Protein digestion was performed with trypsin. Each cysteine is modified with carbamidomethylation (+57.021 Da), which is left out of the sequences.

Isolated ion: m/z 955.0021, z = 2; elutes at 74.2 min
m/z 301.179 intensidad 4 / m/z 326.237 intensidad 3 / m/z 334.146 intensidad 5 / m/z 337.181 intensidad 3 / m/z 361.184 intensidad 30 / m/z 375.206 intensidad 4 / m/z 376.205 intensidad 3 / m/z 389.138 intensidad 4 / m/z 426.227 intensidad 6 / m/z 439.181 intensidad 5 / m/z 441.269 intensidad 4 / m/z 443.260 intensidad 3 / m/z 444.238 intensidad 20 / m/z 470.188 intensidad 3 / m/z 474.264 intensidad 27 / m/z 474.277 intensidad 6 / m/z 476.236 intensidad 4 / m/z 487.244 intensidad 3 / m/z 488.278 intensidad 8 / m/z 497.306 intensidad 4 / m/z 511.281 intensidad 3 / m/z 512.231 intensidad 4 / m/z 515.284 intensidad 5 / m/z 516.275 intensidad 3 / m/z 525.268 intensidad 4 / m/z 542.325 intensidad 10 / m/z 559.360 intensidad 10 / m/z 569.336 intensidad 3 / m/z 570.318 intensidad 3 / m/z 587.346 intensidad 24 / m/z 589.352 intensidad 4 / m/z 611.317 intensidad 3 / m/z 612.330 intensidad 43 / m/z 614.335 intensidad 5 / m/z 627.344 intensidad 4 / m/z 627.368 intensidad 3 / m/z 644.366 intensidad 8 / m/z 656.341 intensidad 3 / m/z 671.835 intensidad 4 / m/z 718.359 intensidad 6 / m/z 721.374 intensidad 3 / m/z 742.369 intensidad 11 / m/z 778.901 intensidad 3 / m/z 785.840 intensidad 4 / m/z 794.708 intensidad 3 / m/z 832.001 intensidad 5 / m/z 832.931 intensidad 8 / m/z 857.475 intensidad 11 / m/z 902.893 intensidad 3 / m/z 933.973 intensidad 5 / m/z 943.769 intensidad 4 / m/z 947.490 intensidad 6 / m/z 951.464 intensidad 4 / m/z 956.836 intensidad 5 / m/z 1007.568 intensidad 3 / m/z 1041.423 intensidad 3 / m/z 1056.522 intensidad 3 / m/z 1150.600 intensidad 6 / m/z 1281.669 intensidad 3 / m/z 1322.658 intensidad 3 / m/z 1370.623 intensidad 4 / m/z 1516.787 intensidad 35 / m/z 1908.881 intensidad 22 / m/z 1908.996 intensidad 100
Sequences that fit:
1. VFNLLGDPVDNLPAPEAK (0.90)
Modified residues: none
Chemical formula: C87H137N21O27
Theoretical neutral mass: 1907.9993 Da
Precursor mass error: -5.0 ppm
Share of listed intensity explained: 50%
Bonds covered: 8 of 17
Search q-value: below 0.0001
Residues whose order the peaks leave open: V1-N3, P8-L12, P15-K18
Annotated peaks:
- 361.184: b3
- 426.227: y4-H2O
- 444.238: y4
- 474.277: b4
- 515.284: y5
- 569.336: b5-H2O
- 570.318: b5-NH3
- 587.346: b5
- 612.330: y6
- 627.344: b6-NH3
- 644.366: b6
- 718.359: y14++
- 742.369: b7-NH3
- 1150.600: y11
- 1322.658: y13
- 1908.996: precursor